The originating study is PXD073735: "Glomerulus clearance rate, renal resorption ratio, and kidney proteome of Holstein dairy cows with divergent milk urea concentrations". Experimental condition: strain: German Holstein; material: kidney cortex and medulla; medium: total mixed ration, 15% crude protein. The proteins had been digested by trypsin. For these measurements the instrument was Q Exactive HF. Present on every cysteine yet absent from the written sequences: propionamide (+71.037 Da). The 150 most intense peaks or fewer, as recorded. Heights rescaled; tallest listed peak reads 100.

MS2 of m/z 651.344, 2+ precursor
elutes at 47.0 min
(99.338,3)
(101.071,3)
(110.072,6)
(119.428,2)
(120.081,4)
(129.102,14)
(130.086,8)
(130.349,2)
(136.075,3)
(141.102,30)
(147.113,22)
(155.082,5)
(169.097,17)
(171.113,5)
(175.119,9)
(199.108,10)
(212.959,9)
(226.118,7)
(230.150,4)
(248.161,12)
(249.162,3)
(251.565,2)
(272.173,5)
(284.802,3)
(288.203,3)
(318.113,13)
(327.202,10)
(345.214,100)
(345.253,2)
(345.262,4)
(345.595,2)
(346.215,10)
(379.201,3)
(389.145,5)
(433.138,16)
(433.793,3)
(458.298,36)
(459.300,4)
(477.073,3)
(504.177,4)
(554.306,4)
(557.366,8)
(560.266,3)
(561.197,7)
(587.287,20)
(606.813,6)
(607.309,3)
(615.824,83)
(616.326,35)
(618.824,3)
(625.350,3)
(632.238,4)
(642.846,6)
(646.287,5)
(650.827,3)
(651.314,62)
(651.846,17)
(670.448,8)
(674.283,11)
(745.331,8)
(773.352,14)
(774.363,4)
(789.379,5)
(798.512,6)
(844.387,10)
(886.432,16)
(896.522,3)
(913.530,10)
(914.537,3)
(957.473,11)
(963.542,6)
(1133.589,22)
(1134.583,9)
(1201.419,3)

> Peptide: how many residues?
The peptide has 12 residues.

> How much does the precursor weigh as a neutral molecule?
The calculation (m/z − 1.00728) × 2 returns 1300.673 Da.

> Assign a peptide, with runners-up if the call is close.
- APGM(+31.99)DQLVLPTK: 90%

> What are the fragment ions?
345.21 y3+; 615.82 y11++; 458.30 y4+; 616.33 y11++ M+1; 141.10 a2+; 1133.59 y10+; 147.11 y1+; 169.10 b2+; 433.14 int PGM(+31.99)D; 129.10 y1-H2O+; 318.11 int PGM(+31.99); 248.16 y2+; 674.28 int PGM(+31.99)DQL; 957.47 b9+; 199.11 int PT; 913.53 y8+; 844.39 b8+; 327.20 y3-H2O+; 1134.58 y10+ M+1; 670.45 y6+; 557.37 y5+; 130.09 y1-NH3+; 226.12 b3+; 561.20 int PGM(+31.99)DQ; 798.51 y7+; 606.81 y11-H2O++; 155.08 int PG; 389.15 b4+; 171.11 int PT-CO; 504.18 b5+; 459.30 y4+ M+1; 230.15 y2-H2O+; 632.24 b6+; 607.31 y11-H2O++ M+1; 914.54 y8+ M+1; 101.07 Imm-Q; 249.16 y2+ M+1